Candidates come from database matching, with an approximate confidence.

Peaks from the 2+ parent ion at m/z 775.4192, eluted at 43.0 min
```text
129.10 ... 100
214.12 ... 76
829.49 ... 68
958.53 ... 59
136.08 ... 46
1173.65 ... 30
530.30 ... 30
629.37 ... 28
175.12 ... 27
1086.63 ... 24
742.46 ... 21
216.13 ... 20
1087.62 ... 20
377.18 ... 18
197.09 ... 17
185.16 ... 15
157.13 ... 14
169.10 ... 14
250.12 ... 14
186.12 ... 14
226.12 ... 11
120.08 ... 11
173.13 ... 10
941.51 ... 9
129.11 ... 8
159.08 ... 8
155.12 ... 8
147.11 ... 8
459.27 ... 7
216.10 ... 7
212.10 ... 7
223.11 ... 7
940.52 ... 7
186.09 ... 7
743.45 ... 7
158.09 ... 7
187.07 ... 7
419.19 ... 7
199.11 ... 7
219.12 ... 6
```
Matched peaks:
| m/z | ion |
|---|---|
| 175.12 | y1 +R |
| 459.27 | y4 +NVA |
| 530.30 | y5 +A |
| 629.37 | y6 +V |
| 742.46 | y7 +L |
| 829.49 | y8 +S |
| 958.53 | y9 +E |
| 1086.63 | y10 +K |
| 1173.65 | y11 +S |
| 214.12 | b2 +VN |
| 377.18 | b3 +Y |
| 158.09 | y1-NH3 |
| 940.52 | y9-H2O |
| 941.51 | y9-NH3 |
| 197.09 | b2-NH3 |
| 186.12 | a2 |
| 186.09 | int. AN |
| 216.13 | int. SK |
| 129.11 | imm(R) |
| 136.08 | imm(Y) |
Putative peptide: VNYSKESLVANVAR (0.99)
Elemental formula: C67H112N20O22 | Precursor mass error: -1.4 ppm | Explained intensity: 64% | Cleavages seen: 10 of 13 | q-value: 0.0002 | Observed mass: 1548.824 Da | Stretches of unproven order: V1-N2, N11-A13

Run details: Recorded for this sample: material: conidial surface peptides (trypsin shaving); medium: potato dextrose agar. Proteins were subjected to digestion with trypsin. For these measurements the instrument was Q Exactive HF.